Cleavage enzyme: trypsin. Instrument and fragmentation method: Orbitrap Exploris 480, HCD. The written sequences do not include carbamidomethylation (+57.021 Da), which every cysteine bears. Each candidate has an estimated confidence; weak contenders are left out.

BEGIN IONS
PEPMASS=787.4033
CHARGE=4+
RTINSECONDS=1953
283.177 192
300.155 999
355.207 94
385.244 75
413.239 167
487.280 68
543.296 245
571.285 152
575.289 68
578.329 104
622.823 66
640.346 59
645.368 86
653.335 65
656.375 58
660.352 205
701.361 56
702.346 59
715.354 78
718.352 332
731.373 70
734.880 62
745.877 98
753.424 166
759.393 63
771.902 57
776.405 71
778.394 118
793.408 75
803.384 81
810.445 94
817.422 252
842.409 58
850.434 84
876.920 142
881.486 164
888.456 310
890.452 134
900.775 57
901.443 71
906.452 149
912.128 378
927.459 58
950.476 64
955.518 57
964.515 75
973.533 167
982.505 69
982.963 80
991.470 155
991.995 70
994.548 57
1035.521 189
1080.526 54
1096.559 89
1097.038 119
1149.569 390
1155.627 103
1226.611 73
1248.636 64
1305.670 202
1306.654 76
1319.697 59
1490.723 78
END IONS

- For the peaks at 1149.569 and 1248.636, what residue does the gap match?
  The observed gap, 99.067, agrees with the residue mass of valine (V), 99.068.

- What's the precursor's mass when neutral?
  Computed: 3145.584 Da. Method: (m/z − 1.00728) × 4.

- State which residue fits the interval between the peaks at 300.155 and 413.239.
  They sit 113.084 apart, and that matches leucine or isoleucine (L/I) (residue mass 113.084).

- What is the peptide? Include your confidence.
  #1 AEVLPGKPYPLGATFDGQGVNFAVFSEHAK	very high

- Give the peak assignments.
  355.207 y3, 571.285 y5, 718.352 y6, 817.422 y7, 888.456 y8, 1035.521 y9, 1149.569 y10, 575.289 y10^2, 1248.636 y11, 1305.670 y12, 653.335 y12^2, 1490.723 y14, 745.877 y14^2, 803.384 y15^2, 876.920 y16^2, 927.459 y17^2, 991.470 y19^2, 1096.559 y21^2, 731.373 y21^3, 1226.611 y23^2, 912.128 y26^3, 300.155 b3, 413.239 b4, 955.518 b9, 982.963 y19-NH3^2, 385.244 a4, 283.177 int(PGK), 543.296 int(PGKPY), 640.346 int(PGKPYP)